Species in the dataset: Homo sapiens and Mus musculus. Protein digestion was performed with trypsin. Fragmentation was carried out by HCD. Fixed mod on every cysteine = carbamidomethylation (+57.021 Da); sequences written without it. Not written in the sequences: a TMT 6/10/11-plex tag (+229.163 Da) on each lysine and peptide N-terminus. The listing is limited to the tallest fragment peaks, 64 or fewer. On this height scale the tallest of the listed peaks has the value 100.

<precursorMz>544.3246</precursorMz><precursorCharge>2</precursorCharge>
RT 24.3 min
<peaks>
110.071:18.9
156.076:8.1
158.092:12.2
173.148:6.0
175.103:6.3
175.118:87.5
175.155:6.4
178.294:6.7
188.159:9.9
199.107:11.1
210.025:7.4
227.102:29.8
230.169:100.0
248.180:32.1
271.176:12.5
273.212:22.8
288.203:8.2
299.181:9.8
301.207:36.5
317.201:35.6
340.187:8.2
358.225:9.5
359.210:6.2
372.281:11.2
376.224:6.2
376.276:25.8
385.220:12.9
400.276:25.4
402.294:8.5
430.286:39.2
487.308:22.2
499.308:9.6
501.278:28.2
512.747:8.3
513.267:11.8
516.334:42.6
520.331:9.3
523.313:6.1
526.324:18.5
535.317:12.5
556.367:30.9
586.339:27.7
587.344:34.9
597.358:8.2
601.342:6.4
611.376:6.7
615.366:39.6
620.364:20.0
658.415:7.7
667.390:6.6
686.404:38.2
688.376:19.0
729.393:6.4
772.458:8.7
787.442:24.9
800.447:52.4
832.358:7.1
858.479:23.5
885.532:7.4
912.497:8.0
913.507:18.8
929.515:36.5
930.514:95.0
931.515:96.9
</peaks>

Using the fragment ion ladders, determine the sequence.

Taking the precursor at m/z 544.3246 with its charge of 2+, we get a neutral mass of 1086.635 Da.

y-ion ladder, read starting at the C-terminus, from H2O plus a proton (19.018):
y1 175.118: +156.100 = R
y2 288.203: +113.085 = L/I
y? 601.342: +313.139 = a stretch that the mass alone does not identify
y? 688.376: +87.034 = S
y? 787.442: +99.066 = V
How far from the last y ion to MH+? 300.20 = A with the terminal +229.16

b ions: N-terminus first, starting mass one proton (1.007):
b1 301.207: +300.200 = A with the terminal +229.16
b2 400.276: +99.069 = V
b3 487.308: +87.032 = S
b4 615.366: +128.058 = Q
b5 686.404: +71.038 = A
b6 800.447: +114.043 = N
Going from the last b ion to the whole peptide (MH+ minus water): 269.18 = possibly L/I + R (order not shown)

Peptide: AVSQANIR | calculated mass: 1086.635 Da. Note that the steps do not separate L from I.

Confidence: 99%
Peak identities: y1 at 175.118, y2 at 288.203, y5 at 601.342, y6 at 688.376, y7 at 787.442, b1 at 301.207, b2 at 400.276, b3 at 487.308, b4 at 615.366, b5 at 686.404, b6 at 800.447, y1-17 at 158.092, y2-17 at 271.176, y3-17 at 385.220, b4-18 at 597.358, a1 at 273.212, a2 at 372.281, prec-18^2+ at 535.317, tag ion at 230.169